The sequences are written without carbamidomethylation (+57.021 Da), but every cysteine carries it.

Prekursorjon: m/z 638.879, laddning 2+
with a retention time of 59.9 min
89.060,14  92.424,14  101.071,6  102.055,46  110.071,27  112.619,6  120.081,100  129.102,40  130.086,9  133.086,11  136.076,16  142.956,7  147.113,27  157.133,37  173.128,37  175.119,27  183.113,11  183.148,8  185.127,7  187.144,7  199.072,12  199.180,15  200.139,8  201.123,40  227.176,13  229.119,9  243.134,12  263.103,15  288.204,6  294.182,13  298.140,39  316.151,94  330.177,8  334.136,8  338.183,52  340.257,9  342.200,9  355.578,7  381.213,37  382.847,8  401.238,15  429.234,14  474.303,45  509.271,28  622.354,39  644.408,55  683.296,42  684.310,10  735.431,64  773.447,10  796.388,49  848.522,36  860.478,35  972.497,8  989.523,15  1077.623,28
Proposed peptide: LSDLLLLQSFK 50%; or LSDILLLQSFK 50%
The sequence fits with Ile and with Leu.
Neutral mass: 1275.743 Da
Fragment ions for the first candidate: 101.071 [immonium Q] | 120.081 [immonium F] | 129.102 [y1-H2O] | 130.086 [y1-NH3] | 147.113 [y1] | 173.128 [a2] | 183.113 [b2-H2O] | 199.180 [internal LL-CO] | 201.123 [b2] | 227.176 [internal LL] | 229.119 [internal DL] | 294.182 [y2] | 298.140 [b3-H2O] | 316.151 [b3] | 340.257 [internal LLL] | 342.200 [internal DLL] | 381.213 [y3] | 401.238 [a4] | 429.234 [b4] | 509.271 [y4] | 622.354 [y5] | 735.431 [y6] | 848.522 [y7]

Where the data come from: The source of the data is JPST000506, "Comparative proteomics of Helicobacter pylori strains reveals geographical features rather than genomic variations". Experimental condition: organism: Helicobacter pylori. Cleavage enzyme: trypsin.